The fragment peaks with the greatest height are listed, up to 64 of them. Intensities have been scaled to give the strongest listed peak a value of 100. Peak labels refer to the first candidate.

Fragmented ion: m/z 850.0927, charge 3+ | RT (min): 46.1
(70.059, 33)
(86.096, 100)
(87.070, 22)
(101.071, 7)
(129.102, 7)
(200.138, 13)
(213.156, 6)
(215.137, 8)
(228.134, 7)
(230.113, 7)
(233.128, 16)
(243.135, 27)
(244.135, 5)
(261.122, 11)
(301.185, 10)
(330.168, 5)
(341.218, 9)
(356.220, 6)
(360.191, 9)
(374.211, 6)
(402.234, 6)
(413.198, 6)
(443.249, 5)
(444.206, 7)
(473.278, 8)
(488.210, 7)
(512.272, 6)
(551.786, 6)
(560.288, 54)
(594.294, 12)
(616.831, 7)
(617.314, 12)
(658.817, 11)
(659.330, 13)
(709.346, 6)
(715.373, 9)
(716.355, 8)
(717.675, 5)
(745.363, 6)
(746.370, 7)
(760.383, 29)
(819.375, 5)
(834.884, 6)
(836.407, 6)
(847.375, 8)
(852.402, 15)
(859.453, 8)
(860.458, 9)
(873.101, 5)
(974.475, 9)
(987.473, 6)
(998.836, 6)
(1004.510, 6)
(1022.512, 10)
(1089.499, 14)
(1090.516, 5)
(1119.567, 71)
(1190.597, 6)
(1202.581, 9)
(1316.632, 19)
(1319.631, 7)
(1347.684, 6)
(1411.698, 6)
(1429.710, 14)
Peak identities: 301.185: y3 +GPK; 402.234: y4 +T; 473.278: y5 +A; 659.330: y7 +AD; 330.168: y7²⁺; 760.383: y8 +T; 859.453: y9 +V; 1022.512: y10 +Y; 1119.567: y11 +P; 560.288: y11²⁺; 616.831: y12²⁺ +L; 243.135: b2 +IE; 356.220: b3 +L; 443.249: b4 +S; 617.314: b6 +SS; 745.363: b7 +Q; 974.475: b9 +QT; 1089.499: b10 +D; 1202.581: b11 +I; 1316.632: b12 +N; 1429.710: b13 +L; 129.102: y1-H2O; 228.134: y5-H2O²⁺; 1004.510: y10-H2O; 512.272: b5-H2O; 1411.698: b13-H2O; 215.137: a2; 230.113: internal-QT; 233.128: internal-PY-CO; 261.122: internal-PY; 341.218: internal-INL; 360.191: internal-PYV; 444.206: internal-TDIN; 86.096: immonium L/I; 101.071: immonium Q; 860.458: y9 iso1
Best match: IELSSSQQTDINLPYVTADATGPK (almost certain)
Cleavages seen: 17 of 23 | Protein's organism: Methylotuvimicrobium alcaliphilum | Stretches of unproven order: I1-E2, Q8-T9, A18-D19, G22-K24

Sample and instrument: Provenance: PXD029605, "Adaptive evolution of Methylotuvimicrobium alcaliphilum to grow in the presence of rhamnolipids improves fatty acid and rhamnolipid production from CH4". The sample analysed here came from Methylotuvimicrobium alcaliphilum 20Z. Conditions of this sample: material: cells; medium: Pi medium with methane. The proteins had been digested by trypsin. MS/MS acquired on 6550 iFunnel Q-TOF LC/MS.